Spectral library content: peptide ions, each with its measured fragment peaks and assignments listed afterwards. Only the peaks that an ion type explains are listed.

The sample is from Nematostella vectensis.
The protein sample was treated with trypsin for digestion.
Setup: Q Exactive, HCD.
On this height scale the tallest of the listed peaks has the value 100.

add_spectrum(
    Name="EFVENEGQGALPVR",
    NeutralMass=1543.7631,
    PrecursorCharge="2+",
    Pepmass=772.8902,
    masses=[120.081, 175.119, 201.123, 216.097, 226.082, 229.117, 242.150, 244.093, 249.123, 259.109, 277.118, 343.161, 354.214, 358.175, 371.240, 376.186, 484.324, 555.362, 602.250, 612.382, 730.304, 731.293, 740.438, 764.381, 797.461, 908.498, 926.500, 1023.524, 1040.544, 1151.578, 1152.567, 1169.590, 1268.646],
    heights=[13, 30, 4, 3, 8, 14, 4, 11, 41, 16, 52, 7, 8, 20, 100, 10, 30, 10, 4, 52, 5, 4, 12, 4, 59, 4, 27, 3, 39, 7, 9, 41, 12],
    ann=["imm(F)", "y1", "internal VE-28", "internal EN-28", "internal EN-18", "internal VE", "internal GAL", "internal EN", "a2", "b2-18", "b2", "internal VEN", "y3-17", "b3-18", "y3", "b3", "y4", "y5", "b5-17", "y6", "b6-18", "b6-17", "y7", "parent-17(2+)", "y8", "y9-18", "y9", "y10-17", "y10", "y11-18", "y11-17", "y11", "y12"]
)
Probability: 99%